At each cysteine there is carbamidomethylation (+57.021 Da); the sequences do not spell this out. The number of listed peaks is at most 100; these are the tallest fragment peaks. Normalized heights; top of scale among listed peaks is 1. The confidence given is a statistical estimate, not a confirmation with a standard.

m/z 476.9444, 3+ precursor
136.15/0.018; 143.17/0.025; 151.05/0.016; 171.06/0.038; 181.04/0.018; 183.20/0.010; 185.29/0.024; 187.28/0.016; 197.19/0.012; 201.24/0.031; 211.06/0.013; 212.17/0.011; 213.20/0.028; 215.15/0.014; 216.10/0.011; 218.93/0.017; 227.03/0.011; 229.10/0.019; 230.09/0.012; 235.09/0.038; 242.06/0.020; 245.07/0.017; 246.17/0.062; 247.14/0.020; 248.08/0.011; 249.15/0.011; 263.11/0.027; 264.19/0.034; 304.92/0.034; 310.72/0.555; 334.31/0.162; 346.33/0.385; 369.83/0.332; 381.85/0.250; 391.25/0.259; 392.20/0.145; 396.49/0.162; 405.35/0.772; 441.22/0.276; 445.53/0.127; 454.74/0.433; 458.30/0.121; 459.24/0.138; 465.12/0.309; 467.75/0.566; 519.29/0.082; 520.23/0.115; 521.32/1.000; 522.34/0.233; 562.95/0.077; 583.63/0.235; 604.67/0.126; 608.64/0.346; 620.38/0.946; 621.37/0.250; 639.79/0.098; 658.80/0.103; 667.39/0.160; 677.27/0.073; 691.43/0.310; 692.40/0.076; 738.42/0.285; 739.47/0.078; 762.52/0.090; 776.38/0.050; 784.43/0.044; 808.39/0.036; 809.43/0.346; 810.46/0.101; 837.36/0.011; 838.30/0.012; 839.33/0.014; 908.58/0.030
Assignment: LK[+4.0251]EYEAAVEQLK[+4.0251]
Probability correct: 99%
Other candidates: none
Formula: C64H97[2H]8N15O21 | Calculated monoisotopic mass: 1427.8112 Da | Precursor error: +0.1 ppm | Explained intensity: 67% | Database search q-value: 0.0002 | Neutral mass: 1427.811 Da
Identified fragments: 264.19 (y2), 310.72 (y5²⁺), 334.31 (b5²⁺), 346.33 (y6²⁺), 369.83 (b6²⁺), 381.85 (y7²⁺), 405.35 (b7²⁺), 454.74 (b8²⁺), 520.23 (b4-H2O), 521.32 (y4), 522.34 (y4 M+1), 583.63 (b10²⁺ or y10-H2O²⁺), 620.38 (y5), 621.37 (y5 M+1), 639.79 (b11²⁺), 658.80 (y11²⁺), 667.39 (b5), 691.43 (y6), 692.40 (y6 M+1), 738.42 (b6), 739.47 (b6 M+1), 762.52 (y7), 809.43 (b7), 810.46 (b7 M+1), 908.58 (b8)

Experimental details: organism=Homo sapiens. Recorded for this sample: strain: Flp-In T-REx 293; material: cells; time: 3 h induction. Digested with trypsin. Source instrument: LTQ Orbitrap Elite. Fragment masses are of low resolution, good to about 0.5 m/z.